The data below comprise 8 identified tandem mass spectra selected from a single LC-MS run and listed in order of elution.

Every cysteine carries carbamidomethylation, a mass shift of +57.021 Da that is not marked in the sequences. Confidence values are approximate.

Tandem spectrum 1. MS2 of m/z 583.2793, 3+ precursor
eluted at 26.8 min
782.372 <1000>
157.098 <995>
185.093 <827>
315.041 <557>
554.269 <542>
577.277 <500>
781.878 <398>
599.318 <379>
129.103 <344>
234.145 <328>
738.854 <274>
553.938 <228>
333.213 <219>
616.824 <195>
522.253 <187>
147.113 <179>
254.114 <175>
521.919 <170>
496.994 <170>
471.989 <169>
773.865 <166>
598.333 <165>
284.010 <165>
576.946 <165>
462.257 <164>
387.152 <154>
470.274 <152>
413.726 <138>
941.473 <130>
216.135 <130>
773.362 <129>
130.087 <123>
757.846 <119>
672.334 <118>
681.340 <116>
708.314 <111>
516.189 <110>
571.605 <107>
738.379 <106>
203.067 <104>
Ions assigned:
- y1 +K, 147.113
- y2 +S, 234.145
- y3 +V, 333.213
- y4 +Q[Deamidated], 462.257
- y5 +H, 599.318
- y7(2+) +NL, 413.726
- y8 +D, 941.473
- y10(2+) +YK, 616.824
- y11(2+) +E, 681.340
- y12(2+) +D, 738.854
- y13(2+) +S, 782.372
- y13(3+), 521.919
- y14(3+) +P, 554.269
- b2 +SP, 185.093
- b4 +SD, 387.152
- b12(2+), 708.314
- b13(2+) +V, 757.846
- y1-18, 129.103
- y1-17, 130.087
- y2-18, 216.135
- y11-18(2+), 672.334
- y13-18(2+), 773.362
- b3-18, 254.114
- a2, 157.098
- parent-18(3+), 577.277
- internal SD, 203.067
- y13(3+) isotope, 522.253
- y13-18(2+) isotope, 773.865
First choice: SPSDEYKDNLHQ[Deamidated]VSK (95%)

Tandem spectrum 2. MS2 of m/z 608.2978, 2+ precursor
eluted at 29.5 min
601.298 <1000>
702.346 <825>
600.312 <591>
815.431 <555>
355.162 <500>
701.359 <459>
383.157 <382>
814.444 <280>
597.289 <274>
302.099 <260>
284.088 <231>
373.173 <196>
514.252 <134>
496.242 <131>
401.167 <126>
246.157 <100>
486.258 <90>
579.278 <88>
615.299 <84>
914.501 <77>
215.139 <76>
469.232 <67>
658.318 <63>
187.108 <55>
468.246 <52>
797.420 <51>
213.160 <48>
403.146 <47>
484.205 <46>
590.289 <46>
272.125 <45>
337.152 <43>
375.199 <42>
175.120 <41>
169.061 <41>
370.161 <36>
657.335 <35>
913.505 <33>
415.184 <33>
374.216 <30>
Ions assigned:
- y1 +R, 175.120
- y2 +A, 246.157
- y3 +Q[Deamidated], 375.199
- y5 +PE, 601.298
- y6 +T, 702.346
- y7 +L, 815.431
- y8 +V, 914.501
- b3 +EGD, 302.099
- b4 +V, 401.167
- b5 +L, 514.252
- b6 +T, 615.299
- y7-18, 797.420
- b2-18, 169.061
- b3-18, 284.088
- b4-18, 383.157
- b5-18, 496.242
- b6-18, 597.289
- a4, 373.173
- a5, 486.258
- internal VL, 213.160
- internal LT, 215.139
- internal GDV, 272.125
First choice: EGDVLTPEQ[Deamidated]AR (99%)

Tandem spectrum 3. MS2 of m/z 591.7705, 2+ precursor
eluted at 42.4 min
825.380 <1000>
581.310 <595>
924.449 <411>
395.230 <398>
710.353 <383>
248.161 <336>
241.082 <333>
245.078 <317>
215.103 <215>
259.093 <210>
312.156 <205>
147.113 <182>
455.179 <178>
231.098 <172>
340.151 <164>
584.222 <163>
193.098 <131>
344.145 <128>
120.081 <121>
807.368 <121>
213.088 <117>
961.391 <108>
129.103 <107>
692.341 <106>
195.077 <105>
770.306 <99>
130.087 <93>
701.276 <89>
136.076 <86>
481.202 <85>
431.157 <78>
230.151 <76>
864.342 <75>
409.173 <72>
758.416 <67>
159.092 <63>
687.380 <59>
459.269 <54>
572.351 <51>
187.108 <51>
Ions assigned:
- y1 +K, 147.113
- y2 +T, 248.161
- y3 +F, 395.230
- y4 +W, 581.310
- y5 +E, 710.353
- y6 +N[Deamidated], 825.380
- y7 +V, 924.449
- b2 +EE, 259.093
- y1-18, 129.103
- y1-17, 130.087
- y2-18, 230.151
- y5-18, 692.341
- y6-18, 807.368
- b2-18, 241.082
- b3-18, 340.151
- b4-18, 455.179
- b5-18, 584.222
- b6-18, 770.306
- a2, 231.098
- internal VN[Deamidated]-28, 187.108
- internal VN[Deamidated], 215.103
- internal N[Deamidated]E, 245.078
- internal EVN[Deamidated], 344.145
- internal N[Deamidated]EW, 431.157
- imm. F, 120.081
- imm. W, 159.092
First choice: EEVN[Deamidated]EWFTK (99%)

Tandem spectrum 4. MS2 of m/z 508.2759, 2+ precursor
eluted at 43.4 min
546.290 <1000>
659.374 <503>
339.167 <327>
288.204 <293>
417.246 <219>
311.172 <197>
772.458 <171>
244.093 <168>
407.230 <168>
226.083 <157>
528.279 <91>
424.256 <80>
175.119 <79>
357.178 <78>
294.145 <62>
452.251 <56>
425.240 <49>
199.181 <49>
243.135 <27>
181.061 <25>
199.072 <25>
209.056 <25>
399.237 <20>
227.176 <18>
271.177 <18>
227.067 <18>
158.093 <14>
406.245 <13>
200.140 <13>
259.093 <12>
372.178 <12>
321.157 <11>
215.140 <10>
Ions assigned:
- y1 +R, 175.119
- y2 +L, 288.204
- y3 +E, 417.246
- y4 +E, 546.290
- y5 +I, 659.374
- y6 +L, 772.458
- b2 +Q[Deamidated]N, 244.093
- b3 +L, 357.178
- y1-17, 158.093
- y2-17, 271.177
- y3-18, 399.237
- y4-18, 528.279
- b2-18, 226.083
- b2-17, 227.067
- b3-18, 339.167
- b4-18, 452.251
- internal LI-28, 199.181
- internal IE-28, 215.140
- internal LI, 227.176
- internal IE, 243.135
- internal EE, 259.093
- internal IEE, 372.178
First choice: Q[Deamidated]NLIEELR (95%)

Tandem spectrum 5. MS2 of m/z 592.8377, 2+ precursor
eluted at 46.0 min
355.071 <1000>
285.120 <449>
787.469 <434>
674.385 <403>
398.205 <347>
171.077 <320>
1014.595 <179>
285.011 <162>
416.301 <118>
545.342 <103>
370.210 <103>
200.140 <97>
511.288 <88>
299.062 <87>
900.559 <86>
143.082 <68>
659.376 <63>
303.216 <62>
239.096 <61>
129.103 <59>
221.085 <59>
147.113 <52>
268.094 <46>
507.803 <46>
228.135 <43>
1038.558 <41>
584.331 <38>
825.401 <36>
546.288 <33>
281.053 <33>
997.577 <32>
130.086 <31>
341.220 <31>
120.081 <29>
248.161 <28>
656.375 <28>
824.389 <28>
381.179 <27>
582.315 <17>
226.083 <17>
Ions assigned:
- y1 +K, 147.113
- y2 +R, 303.216
- y3 +L, 416.301
- y4 +E, 545.342
- y5 +E, 674.385
- y6 +I, 787.469
- y7 +L, 900.559
- y8 +N, 1014.595
- y8(2+), 507.803
- b1 +[Acetyl]-Q, 171.077
- b2 +N, 285.120
- b3 +L, 398.205
- b4 +I, 511.288
- b8, 1038.558
- y1-18, 129.103
- y1-17, 130.086
- y5-18, 656.375
- y8-17, 997.577
- b2-17, 268.094
- b3-17, 381.179
- a1, 143.082
- a3, 370.210
- internal NL-28, 200.140
- internal NL, 228.135
- internal NLI, 341.220
First choice: [Acetyl]-QNLIEELRK (99%)

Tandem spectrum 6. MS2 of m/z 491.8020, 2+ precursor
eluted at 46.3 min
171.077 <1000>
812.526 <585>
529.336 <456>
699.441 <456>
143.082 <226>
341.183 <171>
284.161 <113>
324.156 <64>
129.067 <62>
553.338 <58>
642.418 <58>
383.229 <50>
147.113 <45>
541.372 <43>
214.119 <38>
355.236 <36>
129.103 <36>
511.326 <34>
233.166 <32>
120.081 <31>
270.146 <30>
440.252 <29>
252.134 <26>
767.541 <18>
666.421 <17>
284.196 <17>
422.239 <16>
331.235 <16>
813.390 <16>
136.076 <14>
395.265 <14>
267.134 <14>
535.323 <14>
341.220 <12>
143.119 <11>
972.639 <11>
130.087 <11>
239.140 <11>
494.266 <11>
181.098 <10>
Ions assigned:
- y1 +K, 147.113
- y3 +AL, 331.235
- y5 +PT, 529.336
- y6 +L, 642.418
- y7 +G, 699.441
- y8 +L, 812.526
- b1 +[Acetyl]-Q, 171.077
- b2 +L, 284.161
- b3 +G, 341.183
- y1-18, 129.103
- y1-17, 130.087
- y5-18, 511.326
- y7-18(2+), 341.220
- b2-17, 267.134
- b3-17, 324.156
- a1, 143.082
- internal PTA-18, 252.134
- internal PTA, 270.146
- internal LGL, 284.196
- internal LPTA, 383.229
First choice: [Acetyl]-QLGLPTALK (99%)

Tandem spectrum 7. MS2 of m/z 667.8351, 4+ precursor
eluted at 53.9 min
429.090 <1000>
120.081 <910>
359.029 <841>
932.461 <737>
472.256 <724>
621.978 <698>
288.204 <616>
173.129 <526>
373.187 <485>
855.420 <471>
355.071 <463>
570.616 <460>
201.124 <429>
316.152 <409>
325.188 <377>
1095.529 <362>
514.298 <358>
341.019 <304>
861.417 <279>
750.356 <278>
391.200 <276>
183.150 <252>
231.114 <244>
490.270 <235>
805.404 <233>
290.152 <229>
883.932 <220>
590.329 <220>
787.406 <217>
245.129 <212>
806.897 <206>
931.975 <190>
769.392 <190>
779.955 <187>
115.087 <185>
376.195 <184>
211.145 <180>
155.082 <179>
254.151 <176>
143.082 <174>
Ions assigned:
- y2 +LR, 288.204
- y4 +PQ[Deamidated], 514.298
- y7 +SME, 861.417
- y9 +PH, 1095.529
- y12(2+) +EQF, 750.356
- y13(2+) +L, 806.897
- y14(2+) +P, 855.420
- y14(3+), 570.616
- y15(2+) +G, 883.932
- y16(2+) +P, 932.461
- y16(3+), 621.978
- b2 +AA, 143.082
- b3 +F, 290.152
- b4 +T, 391.200
- b5 +V, 490.270
- b8 +SLD, 805.404
- b4-18, 373.187
- b5-18, 472.256
- b8-18, 787.406
- a2, 115.087
- internal PG, 155.082
- internal TV-28, 173.129
- internal PL-28, 183.150
- internal TV, 201.124
- internal PL, 211.145
- internal FP, 245.129
- internal SLD, 316.152
- imm. F, 120.081
First choice: AAFTVSLDPGPLEQFPHSMEPQ[Deamidated]LR (99%)

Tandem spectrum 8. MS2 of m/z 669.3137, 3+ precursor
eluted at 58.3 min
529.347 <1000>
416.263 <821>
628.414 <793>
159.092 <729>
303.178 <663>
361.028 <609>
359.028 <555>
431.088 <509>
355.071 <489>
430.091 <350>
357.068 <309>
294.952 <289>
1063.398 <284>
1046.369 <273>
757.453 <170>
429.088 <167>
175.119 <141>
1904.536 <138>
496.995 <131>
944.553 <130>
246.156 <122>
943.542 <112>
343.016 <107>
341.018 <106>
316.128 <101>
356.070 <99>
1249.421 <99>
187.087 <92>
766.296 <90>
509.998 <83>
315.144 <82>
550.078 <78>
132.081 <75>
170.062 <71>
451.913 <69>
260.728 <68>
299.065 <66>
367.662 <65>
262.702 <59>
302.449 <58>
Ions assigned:
- y1 +R, 175.119
- y2 +A, 246.156
- y3 +G, 303.178
- y4 +I, 416.263
- y5 +I, 529.347
- y6 +V, 628.414
- y7 +Q[Deamidated], 757.453
- y8 +W, 943.542
- b9, 1063.398
- b9-17, 1046.369
- internal WQ[Deamidated], 316.128
- imm. W, 159.092
- y8 isotope, 944.553
First choice: MNSEEEDEVWQ[Deamidated]VIIGAR (99%)

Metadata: Source organism: Homo sapiens. enzyme=trypsin. Acquired with HCD fragmentation.